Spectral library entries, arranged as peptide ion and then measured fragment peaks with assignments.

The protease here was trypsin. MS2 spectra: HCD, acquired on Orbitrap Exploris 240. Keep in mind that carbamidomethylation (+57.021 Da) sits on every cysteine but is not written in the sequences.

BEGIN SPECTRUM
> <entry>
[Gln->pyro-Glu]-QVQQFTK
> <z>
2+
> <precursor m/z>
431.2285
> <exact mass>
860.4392
[91.057] 11.16
[98.096] 15.25
[98.984] 100.00
[101.071] 56.25 = Q immonium
[102.055] 20.57
[103.039] 14.04
[103.076] 11.99
[113.060] 46.70
[115.076] 10.92
[115.087] 15.37
[116.071] 13.68
[120.081] 24.93 = F immonium
[129.066] 23.50
[129.102] 64.26 = y1-18
[130.086] 37.67 = y1-17
[131.070] 38.09
[133.062] 12.74
[133.086] 49.83
[136.062] 12.30
[136.076] 12.85
[141.066] 11.30
[143.118] 25.32
[147.101] 58.84
[147.114] 60.79 = y1
[149.046] 20.32
[157.134] 17.43
[159.077] 13.84
[167.056] 11.93
[171.114] 21.64
[173.129] 13.42
[175.119] 27.93
[177.112] 15.77
[183.113] 60.79 = a2
[185.129] 12.70
[185.165] 10.46
[186.089] 12.01
[197.130] 17.16
[201.125] 30.13
[208.953] 30.22
[210.949] 13.43
[211.109] 18.23 = b2
[215.139] 17.31
[228.135] 10.99
[229.119] 13.49
[233.127] 14.01
[243.135] 15.27
[244.166] 12.81
[246.055] 34.67
[248.162] 19.63 = y2
[251.148] 10.48
[260.198] 18.35
[339.164] 13.82 = b3
[342.018] 17.25
[343.016] 35.99
[352.223] 12.83
[359.029] 19.80
[360.028] 36.25
[361.027] 70.75
[372.190] 11.22
[395.230] 16.56 = y3
[433.233] 27.37
[506.264] 12.03 = y4-17
[630.355] 22.57
[634.320] 15.82 = y5-17
END SPECTRUM
Confidence in the match: near certain

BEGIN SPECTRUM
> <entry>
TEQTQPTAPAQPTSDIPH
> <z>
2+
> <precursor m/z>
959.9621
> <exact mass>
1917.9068
[156.077] 7.89 = y1
[212.103] 10.67
[230.114] 9.78
[231.098] 7.60 = b2
[235.119] 6.04 = y2-18
[244.128] 4.26
[245.077] 7.11
[253.130] 22.00 = y2
[253.160] 4.13
[290.081] 8.14
[297.156] 5.91 = int(PAQ)
[312.047] 6.16
[340.162] 3.93 = int(QTQ-18)
[341.146] 10.87 = b3-18
[358.172] 5.00 = int(QTQ)
[359.156] 15.19 = b3
[393.418] 3.81
[424.185] 4.09
[442.194] 11.13 = b4-18
[457.162] 7.95
[459.223] 4.59
[460.208] 9.99 = b4
[476.252] 5.46
[477.231] 6.16
[514.253] 4.79 = int(PTSDI)
[544.579] 3.88
[566.299] 5.98
[570.248] 6.42 = b5-18
[586.207] 5.74
[588.263] 6.74 = b5
[604.295] 6.92
[648.387] 4.66
[666.298] 11.39
[697.319] 8.72
[766.373] 16.64 = y7
[810.400] 10.69
[815.375] 7.60
[896.343] 4.94
[912.450] 8.10
[921.450] 100.00
[1062.521] 35.25 = y10
[1079.539] 12.24
[1080.503] 8.42
[1133.549] 6.87 = y11
[1137.480] 6.88
[1194.521] 13.53
[1284.732] 4.71
[1313.661] 5.79 = y13-18
[1331.650] 47.92 = y13
END SPECTRUM
Confidence in the match: near certain

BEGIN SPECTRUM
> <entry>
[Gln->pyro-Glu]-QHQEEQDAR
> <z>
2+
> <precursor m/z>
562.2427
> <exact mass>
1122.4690
[129.102] 7.81
[138.056] 6.52
[149.046] 5.03
[158.093] 6.55 = y1-17
[165.956] 3.73
[166.061] 5.77
[175.119] 28.44 = y1
[176.082] 10.83
[221.103] 73.93 = a2
[229.126] 4.28 = y2-17
[240.099] 3.65
[246.156] 100.00 = y2
[249.098] 95.61 = b2
[266.125] 10.57 = int(HQ)
[294.123] 4.50
[344.156] 4.71 = y3-17
[349.162] 10.46 = a3
[361.183] 9.53 = y3
[377.157] 46.66 = b3
[387.153] 4.62 = int(QEE)
[429.189] 5.39 = y7-18^2
[475.008] 3.89
[489.245] 16.33 = y4
[506.202] 12.77 = b4
[506.719] 5.82 = y8^2
[534.223] 4.53
[544.229] 7.07
[544.724] 4.59
[553.238] 9.03 = precursor-18^2
[553.629] 3.79
[553.733] 15.54 = precursor-17^2
[554.729] 3.68
[600.274] 8.22 = y5-18
[601.269] 4.31
[612.229] 4.34
[618.288] 24.19 = y5
[635.240] 7.03 = b5
[729.314] 9.39 = y6-18
[747.326] 52.59 = y6
[763.300] 4.88 = b6
[840.349] 5.29
[848.607] 3.82
[857.380] 13.56 = y7-18
[858.366] 25.00 = y7-17
[861.298] 6.55 = b7-17
[875.389] 51.37 = y7
[878.334] 11.20 = b7
END SPECTRUM
Confidence in the match: near certain